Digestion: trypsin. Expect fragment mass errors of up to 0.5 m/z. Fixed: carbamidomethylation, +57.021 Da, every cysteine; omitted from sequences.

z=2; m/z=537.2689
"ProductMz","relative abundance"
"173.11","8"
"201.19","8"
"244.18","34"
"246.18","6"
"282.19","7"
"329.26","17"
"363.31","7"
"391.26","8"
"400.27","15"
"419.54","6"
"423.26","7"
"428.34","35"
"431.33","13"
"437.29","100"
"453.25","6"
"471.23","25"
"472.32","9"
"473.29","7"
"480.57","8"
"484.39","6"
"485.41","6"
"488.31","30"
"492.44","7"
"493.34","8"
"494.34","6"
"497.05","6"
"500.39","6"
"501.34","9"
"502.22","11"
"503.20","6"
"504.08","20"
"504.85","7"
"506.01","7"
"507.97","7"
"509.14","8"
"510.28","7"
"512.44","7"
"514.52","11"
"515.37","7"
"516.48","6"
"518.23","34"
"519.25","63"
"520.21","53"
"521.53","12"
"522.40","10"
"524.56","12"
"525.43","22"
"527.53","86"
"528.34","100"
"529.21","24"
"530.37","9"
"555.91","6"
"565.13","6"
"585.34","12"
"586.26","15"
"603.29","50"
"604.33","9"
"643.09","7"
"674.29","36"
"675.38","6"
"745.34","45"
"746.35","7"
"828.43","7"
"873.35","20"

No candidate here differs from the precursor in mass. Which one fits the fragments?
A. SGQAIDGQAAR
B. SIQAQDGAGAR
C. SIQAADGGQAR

C.

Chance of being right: 99%
Peak assignments: 173.11 (a2) | 201.19 (b2) | 246.18 (y2) | 329.26 (b3) | 400.27 (b4) | 431.33 (y4) | 437.29 (y9 2+) | 453.25 (b5-H2O) | 471.23 (b5) | 472.32 (b5 M+1) | 488.31 (y5) | 528.34 (prec-H2O 2+) | 585.34 (y6-H2O) | 586.26 (b6) | 603.29 (y6) | 604.33 (y6 M+1) | 674.29 (y7) | 675.38 (y7 M+1) | 745.34 (y8) | 746.35 (y8 M+1) | 828.43 (b9) | 873.35 (y9)